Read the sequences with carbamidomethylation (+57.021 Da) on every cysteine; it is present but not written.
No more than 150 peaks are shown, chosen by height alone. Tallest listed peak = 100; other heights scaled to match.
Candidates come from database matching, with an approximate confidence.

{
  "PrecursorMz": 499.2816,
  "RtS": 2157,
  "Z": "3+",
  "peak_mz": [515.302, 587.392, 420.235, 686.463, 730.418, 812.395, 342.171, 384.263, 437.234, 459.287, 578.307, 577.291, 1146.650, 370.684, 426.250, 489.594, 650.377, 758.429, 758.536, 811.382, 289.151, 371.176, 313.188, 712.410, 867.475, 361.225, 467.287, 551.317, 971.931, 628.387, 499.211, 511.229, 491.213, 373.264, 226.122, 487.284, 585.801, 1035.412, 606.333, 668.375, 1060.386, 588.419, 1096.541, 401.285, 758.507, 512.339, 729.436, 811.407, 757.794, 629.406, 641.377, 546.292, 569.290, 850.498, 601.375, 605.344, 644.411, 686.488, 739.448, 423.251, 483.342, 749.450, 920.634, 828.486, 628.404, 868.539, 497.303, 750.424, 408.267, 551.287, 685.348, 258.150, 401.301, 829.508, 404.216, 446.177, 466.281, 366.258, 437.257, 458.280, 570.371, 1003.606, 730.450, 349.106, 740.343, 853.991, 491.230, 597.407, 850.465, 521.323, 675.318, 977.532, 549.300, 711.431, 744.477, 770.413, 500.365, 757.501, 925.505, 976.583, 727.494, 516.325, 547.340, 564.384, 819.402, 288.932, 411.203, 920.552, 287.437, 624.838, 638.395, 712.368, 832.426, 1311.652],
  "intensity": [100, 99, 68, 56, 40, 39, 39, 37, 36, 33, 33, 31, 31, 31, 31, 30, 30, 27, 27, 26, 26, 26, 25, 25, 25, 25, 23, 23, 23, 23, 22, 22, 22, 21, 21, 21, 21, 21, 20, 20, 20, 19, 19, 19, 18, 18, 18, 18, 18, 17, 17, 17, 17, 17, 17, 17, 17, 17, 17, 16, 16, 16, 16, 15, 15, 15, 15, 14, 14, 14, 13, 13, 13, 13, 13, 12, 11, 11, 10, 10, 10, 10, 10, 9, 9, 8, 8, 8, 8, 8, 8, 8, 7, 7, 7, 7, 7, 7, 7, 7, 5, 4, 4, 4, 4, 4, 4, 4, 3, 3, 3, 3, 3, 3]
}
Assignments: y3+ 361.225 | y4+ 458.280 | y5+ 515.302 | y5++ 258.150 | y6+ 628.387 | y7+ 729.436 | b6+ 668.375 | y7-H2O+ 711.431 | y7-NH3+ 712.410 | b5-H2O+ 551.287 | b7-NH3+ 750.424 | b8-H2O+ 850.465
Sequence: EPKVDVVTLGPSVR, probability 90%
Mods: none; Elemental formula: C66H114N18O21; Matched intensity: 13%; Bonds covered: 6 of 13; Observed mass: 1494.823 Da

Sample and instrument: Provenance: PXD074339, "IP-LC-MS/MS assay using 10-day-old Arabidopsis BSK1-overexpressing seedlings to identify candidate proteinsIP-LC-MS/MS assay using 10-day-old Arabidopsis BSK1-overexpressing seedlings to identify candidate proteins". organism=Arabidopsis thaliana. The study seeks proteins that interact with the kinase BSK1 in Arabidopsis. Experimental condition: material: seedlings; time: 10 days; extract: anti-GFP immunoprecipitation. Protein cleavage by trypsin. MS instrument: timsTOF Pro | fragmentation: CID.